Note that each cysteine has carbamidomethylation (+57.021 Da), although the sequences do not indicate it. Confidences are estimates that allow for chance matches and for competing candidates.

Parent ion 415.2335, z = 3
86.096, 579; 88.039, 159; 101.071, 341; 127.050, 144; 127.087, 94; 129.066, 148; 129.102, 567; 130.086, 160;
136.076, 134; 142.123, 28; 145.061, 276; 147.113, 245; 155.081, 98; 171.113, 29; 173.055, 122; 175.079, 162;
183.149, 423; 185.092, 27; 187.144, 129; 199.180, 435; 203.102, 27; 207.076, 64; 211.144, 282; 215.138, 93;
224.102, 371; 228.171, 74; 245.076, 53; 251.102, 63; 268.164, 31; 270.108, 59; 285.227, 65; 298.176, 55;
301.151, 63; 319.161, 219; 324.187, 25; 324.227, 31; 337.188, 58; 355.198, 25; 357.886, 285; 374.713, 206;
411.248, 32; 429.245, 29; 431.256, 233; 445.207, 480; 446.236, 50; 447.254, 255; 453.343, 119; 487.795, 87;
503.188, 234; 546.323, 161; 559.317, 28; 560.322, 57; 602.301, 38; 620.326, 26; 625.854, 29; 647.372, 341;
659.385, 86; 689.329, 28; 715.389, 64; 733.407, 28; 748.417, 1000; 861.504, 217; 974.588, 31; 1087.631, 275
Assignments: 147.113 -> y1 +K, 319.161 -> y3 +GD, 447.254 -> y4 +K, 546.323 -> y5 +V, 647.372 -> y6 +T, 324.187 -> y6(2+), 748.417 -> y7 +T, 374.713 -> y7(2+), 861.504 -> y8 +I, 431.256 -> y8(2+), 974.588 -> y9 +L, 487.795 -> y9(2+), 357.886 -> y10(3+) +P, 173.055 -> b2 +DG, 270.108 -> b3 +P, 129.102 -> y1-H2O, 130.086 -> y1-NH3, 301.151 -> y3-H2O, 429.245 -> y4-H2O, 88.039 -> a1, 145.061 -> a2, 127.087 -> GP-CO internal, 155.081 -> GP internal, 183.149 -> PL-CO internal, 185.092 -> TT-H2O internal, 187.144 -> IT-CO internal, 203.102 -> TT internal, 211.144 -> PL internal, 215.138 -> IT internal, 228.171 -> VK internal, 268.164 -> GPL internal, 324.227 -> PLI internal, 86.096 -> imm L/I
Peptide matches:
- DGPLITTVKGDK - secure
Chemical formula: C54H94N14O19; Monoisotopic mass: 1242.6820 Da; Precursor error: -2.6 ppm; Cleavages seen: 9 of 11; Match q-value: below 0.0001; Protein match: GST N-terminal domain-containing protein (SMACR_04035, A0A8S8ZZK8); Position in protein: 258-269; Protein's organism: Sordaria macrospora; Order taken from the database: D1-G2, G10-D11

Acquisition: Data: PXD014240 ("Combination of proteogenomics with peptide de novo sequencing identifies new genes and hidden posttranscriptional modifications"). Sampled organism(s): Sordaria macrospora. Sample details: strain: R19027 (wild type); genotype: wild type; genome: PRJNA391581; material: mycelium; time: 7 days; medium: BMM liquid medium; method: trypsin digestion, pH 8. Cleavage enzyme: trypsin.